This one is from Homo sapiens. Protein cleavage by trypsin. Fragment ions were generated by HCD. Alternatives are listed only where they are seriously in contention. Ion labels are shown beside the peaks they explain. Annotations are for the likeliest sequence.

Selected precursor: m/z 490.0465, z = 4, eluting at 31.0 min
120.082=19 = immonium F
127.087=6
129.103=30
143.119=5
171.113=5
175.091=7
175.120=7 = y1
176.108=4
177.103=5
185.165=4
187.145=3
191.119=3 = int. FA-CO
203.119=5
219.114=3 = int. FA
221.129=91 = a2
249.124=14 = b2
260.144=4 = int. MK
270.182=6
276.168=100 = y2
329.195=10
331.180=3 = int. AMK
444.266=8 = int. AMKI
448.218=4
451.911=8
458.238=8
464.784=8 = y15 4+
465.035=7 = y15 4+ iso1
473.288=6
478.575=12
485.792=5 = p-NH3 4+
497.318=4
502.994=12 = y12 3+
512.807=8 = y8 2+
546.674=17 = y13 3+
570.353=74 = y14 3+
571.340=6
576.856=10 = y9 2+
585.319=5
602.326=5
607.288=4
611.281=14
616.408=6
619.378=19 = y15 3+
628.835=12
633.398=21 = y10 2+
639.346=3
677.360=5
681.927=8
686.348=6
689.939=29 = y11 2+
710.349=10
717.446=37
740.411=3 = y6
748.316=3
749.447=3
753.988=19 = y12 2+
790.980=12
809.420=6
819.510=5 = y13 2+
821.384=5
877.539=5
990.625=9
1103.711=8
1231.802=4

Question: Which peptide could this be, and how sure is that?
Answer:
1) TFAMKILKKRHIVDTR | 99%